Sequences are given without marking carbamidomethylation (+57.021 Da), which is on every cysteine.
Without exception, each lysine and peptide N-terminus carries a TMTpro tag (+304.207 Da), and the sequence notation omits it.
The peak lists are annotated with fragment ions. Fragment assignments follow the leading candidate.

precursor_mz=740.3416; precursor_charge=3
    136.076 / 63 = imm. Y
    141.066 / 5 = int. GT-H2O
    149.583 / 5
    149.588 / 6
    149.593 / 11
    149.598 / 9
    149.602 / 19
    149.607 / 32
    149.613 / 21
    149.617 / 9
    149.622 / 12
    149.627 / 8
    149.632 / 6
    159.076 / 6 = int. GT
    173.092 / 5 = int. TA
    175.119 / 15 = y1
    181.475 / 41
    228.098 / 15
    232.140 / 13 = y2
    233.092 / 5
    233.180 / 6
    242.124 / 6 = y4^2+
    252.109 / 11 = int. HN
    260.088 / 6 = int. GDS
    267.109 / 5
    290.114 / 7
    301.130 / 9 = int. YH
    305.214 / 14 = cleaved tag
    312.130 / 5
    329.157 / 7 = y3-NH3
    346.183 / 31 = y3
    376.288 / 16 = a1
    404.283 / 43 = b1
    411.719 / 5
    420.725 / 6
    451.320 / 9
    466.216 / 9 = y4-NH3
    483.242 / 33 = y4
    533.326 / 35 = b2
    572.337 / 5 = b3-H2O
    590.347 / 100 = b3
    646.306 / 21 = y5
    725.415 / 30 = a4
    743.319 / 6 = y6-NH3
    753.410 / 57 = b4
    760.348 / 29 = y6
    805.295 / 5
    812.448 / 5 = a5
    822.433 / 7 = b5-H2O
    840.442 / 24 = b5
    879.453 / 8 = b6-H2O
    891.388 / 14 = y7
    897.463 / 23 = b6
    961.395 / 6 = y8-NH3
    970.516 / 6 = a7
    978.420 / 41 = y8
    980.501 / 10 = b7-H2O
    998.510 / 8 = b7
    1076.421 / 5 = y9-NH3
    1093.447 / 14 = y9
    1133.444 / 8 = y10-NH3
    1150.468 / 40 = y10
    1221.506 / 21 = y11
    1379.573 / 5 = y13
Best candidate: VEGYSGTAGDSMNYHNGR
Est. probability: 99%
Could also be: none found
PTMs: only the fixed ones
Calculated mass: 2218.0034 Da
Mass error: -0.2 ppm
Intensity explained: 77%
Backbone bonds with an ion: 17 of 17
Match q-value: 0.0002
Protein's organism: Mus musculus
Measured neutral mass: 2218.003 Da
Residues the ladder does not order: none

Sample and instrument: The study's record names Homo sapiens and Mus musculus. Conditions of this sample: run type: fraction series; material: hippocampus; tmt channels: wild type and Crbn knockout mice (4 each); fraction: 10. Cleavage enzyme: trypsin. Precursors were fragmented using HCD; instrument: Orbitrap Eclipse.